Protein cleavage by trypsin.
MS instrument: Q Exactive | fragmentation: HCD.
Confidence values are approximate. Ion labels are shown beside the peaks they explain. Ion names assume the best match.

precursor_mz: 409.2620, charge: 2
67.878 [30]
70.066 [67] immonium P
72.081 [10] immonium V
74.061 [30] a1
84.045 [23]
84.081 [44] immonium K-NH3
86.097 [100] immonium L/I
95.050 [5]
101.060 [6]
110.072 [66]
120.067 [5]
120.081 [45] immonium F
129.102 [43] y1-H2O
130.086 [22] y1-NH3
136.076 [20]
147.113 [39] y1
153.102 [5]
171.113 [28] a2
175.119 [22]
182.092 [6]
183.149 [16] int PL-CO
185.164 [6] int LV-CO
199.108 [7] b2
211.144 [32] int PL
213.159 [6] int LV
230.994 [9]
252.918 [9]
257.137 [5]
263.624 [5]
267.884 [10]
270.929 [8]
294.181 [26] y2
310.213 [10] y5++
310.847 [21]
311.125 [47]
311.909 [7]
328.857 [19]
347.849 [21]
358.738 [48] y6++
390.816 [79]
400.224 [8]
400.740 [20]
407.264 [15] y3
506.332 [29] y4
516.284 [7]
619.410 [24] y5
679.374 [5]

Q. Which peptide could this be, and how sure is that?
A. {"TPLVIFK": 0.99}

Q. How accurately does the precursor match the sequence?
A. Calculated m/z 409.2627 implies an error of -1.8 ppm.

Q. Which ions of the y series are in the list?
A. y1, y2, y3, y4, y5 and y6.